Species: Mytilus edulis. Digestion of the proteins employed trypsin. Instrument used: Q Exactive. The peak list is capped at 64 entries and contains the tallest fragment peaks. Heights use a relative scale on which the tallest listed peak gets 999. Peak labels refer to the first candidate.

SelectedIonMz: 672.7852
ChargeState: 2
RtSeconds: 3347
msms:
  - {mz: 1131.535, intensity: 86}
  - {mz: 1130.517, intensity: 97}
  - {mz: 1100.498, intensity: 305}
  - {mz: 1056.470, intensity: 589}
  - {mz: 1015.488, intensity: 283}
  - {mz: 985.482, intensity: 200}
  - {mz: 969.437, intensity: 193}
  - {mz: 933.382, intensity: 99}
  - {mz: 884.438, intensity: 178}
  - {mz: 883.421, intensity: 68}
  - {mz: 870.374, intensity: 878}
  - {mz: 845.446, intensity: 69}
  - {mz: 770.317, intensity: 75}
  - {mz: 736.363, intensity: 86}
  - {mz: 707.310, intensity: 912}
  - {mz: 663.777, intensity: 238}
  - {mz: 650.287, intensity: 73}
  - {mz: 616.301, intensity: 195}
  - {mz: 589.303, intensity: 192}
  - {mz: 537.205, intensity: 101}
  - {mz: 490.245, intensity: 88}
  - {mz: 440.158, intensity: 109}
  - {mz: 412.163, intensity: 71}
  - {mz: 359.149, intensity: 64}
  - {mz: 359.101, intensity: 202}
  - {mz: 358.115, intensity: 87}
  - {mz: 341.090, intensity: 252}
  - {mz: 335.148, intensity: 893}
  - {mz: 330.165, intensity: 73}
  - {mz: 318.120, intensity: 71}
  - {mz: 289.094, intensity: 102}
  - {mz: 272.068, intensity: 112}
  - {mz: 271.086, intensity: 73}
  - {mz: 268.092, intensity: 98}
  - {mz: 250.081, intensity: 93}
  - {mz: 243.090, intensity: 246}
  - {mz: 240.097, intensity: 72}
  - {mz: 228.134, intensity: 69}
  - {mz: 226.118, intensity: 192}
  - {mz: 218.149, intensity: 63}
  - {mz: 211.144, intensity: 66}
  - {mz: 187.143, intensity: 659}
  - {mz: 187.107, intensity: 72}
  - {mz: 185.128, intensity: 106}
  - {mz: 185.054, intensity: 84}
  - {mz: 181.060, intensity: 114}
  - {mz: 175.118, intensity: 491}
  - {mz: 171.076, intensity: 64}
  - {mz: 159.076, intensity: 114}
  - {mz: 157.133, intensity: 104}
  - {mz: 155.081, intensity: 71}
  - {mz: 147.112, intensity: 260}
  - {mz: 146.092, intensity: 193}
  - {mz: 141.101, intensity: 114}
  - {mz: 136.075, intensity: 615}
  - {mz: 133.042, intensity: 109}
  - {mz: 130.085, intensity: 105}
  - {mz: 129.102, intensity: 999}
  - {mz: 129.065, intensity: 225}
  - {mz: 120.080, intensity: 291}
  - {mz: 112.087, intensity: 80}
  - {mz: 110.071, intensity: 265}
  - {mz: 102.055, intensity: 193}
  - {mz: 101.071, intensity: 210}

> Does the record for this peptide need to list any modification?
Yes; carbamidomethylation on C2 and carbamidomethylation on C10.

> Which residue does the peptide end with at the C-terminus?
R, that is, arginine.

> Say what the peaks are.
707.310 [y6], 335.148 [y2], 870.374 [y7], 136.075 [Imm-Y], 1056.470 [y9], 175.118 [y1], 663.777 [prec-H2O^2], 101.071 [a1], 359.101 [b3-NH3], 969.437 [y8], 272.068 [b2-NH3], 133.042 [Imm-C(cam)], 289.094 [b2], 537.205 [y4], 358.115 [b3-H2O], 112.087 [Imm-R-NH3], 650.287 [y5], 271.086 [b2-H2O], 187.107 [SV internal], 318.120 [y2-NH3]

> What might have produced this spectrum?
- QC[Carbamidomethyl]SVYGISDC[Carbamidomethyl]R - 0.99

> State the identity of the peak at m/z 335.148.
m/z 335.148 is identified as y2, representing the last 2 residues (CR), charge 1+.